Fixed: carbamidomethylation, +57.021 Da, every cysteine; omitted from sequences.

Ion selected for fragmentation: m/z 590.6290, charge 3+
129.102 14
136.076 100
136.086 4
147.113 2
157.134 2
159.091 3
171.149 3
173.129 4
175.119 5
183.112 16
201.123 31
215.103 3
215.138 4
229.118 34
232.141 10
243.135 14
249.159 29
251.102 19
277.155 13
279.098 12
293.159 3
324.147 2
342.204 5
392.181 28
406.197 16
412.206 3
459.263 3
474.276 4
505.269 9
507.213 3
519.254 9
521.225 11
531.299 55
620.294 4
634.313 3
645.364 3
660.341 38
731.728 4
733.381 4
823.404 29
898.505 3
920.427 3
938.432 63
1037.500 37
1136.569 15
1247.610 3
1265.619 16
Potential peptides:
- LDYIEVVDYEGK[GG]GR 99%
PTMs: a diglycine remnant of ubiquitin on K12 | Theoretical neutral mass: 1768.8632 Da | Precursor mass error: +1.1 ppm | Explained intensity: 89% | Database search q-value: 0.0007 | Protein: Prolow-density lipoprotein receptor-related protein 1 (Lrp1, Q91ZX7) | Measured neutral mass: 1768.865 Da | Stretches of unproven order: L1-D2
Peak labels: imm(Y) (136.08) | y1 (175.12) | a2 (201.12) | int. VD (215.10) | int. IE-CO (215.14) | b2 (229.12) | y2 (232.14) | int. IE (243.14) | int. YI-CO (249.16) | int. DY-CO (251.10) | int. YI (277.16) | int. DY (279.10) | int. IEV (342.20) | b3 (392.18) | int. YIE (406.20) | y6++ (412.21) | y3 (474.28) | b4 (505.27) | y8++ (519.25) | int. DYIE (521.23) | y4 (531.30) | b5 (634.31) | y5 (660.34) | b6 (733.38) | y6 (823.40) | y7-H2O (920.43) | y7 (938.43) | y8 (1037.50) | y9 (1136.57) | y10-H2O (1247.61) | y10 (1265.62)

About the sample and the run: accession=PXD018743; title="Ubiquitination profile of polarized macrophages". The sample material stems from Mus musculus. The sample: material: macrophages; treatment: interleukin-4; extract: K-ε-GG ubiquitin remnant peptide enrichment. Protein cleavage by trypsin. Fragment spectra were generated by HCD and measured on Q Exactive.